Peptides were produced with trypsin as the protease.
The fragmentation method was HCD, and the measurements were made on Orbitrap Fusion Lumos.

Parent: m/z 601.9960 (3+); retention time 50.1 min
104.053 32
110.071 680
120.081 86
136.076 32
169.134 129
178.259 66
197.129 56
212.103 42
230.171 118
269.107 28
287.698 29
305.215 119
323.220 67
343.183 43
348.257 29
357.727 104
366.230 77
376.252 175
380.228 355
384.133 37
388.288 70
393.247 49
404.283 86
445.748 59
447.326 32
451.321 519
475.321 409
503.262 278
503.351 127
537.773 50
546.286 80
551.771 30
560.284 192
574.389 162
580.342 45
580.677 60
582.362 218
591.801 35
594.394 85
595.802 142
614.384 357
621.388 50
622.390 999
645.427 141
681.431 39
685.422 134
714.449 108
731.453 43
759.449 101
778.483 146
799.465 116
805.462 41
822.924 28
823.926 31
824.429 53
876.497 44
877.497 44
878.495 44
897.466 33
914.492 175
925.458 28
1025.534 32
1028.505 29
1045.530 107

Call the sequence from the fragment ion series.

The 3+ precursor at m/z 601.9960 corresponds to a neutral mass of 1802.966 Da.

y series from the C-terminal end, starting value H2O + H+ (19.018):
y1 451.321: +432.303 = K(+304.21)
y2 614.384: +163.063 = Y
y3 685.422: +71.038 = A
y4 799.465: +114.043 = N
y5 914.492: +115.027 = D
y6 1045.530: +131.038 = M
Going from the last y ion to the whole peptide (MH+): 758.44 = an unread stretch

The b ions, taken from the N-terminus, build up from a proton (1.007):
b1 376.252: +375.245 = A with the terminal +304.21
b2 475.321: +99.069 = V
b3 622.390: +147.069 = F
b4 759.449: +137.059 = H

Spectrum assigned to [TMTpro]-AVFHMDNAYK[TMTpro] (calc. 1802.963 Da).

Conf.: firm, 99%
Ion assignments: 104.053 imm(M), 110.071 imm(H), 120.081 imm(F), 136.076 imm(Y), 269.107 int HM, 305.215 intact tag, 348.257 a1, 376.252 b1, 380.228 b4²⁺, 384.133 int HMD, 445.748 b5²⁺, 447.326 a2, 451.321 y1, 475.321 b2, 503.262 b6²⁺, 551.771 b7-NH3²⁺, 560.284 b7²⁺, 591.801 y7²⁺, 594.394 a3, 595.802 b8²⁺, 614.384 y2, 622.390 b3, 685.422 y3, 731.453 a4, 759.449 b4, 799.465 y4, 897.466 y5-NH3, 914.492 y5, 1028.505 y6-NH3, 1045.530 y6